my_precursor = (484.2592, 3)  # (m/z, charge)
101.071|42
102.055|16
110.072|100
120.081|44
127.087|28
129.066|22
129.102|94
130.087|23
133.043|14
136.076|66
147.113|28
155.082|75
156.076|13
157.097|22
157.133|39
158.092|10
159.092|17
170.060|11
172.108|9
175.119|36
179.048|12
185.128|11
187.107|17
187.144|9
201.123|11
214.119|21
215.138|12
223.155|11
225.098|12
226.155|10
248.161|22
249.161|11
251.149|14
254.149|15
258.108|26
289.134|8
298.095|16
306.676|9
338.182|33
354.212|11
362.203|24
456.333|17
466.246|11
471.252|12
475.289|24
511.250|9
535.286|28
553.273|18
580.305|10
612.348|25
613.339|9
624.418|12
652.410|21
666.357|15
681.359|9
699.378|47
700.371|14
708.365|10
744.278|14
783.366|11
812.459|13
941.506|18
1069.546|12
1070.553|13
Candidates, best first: no peptide assigned
Neutral mass: 1449.756 Da

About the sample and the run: The sample comes from Neurospora crassa. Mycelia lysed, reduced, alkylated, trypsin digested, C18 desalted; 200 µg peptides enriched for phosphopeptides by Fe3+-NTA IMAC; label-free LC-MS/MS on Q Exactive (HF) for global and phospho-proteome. Sample conditions: strain: FGSC 2489; genotype: wild type; medium: Vogel's salts, pre-grown on 2% sucrose; treatment: glucomannodextrins; dose: 2 mM; time: 2 minute. The protease used was trypsin.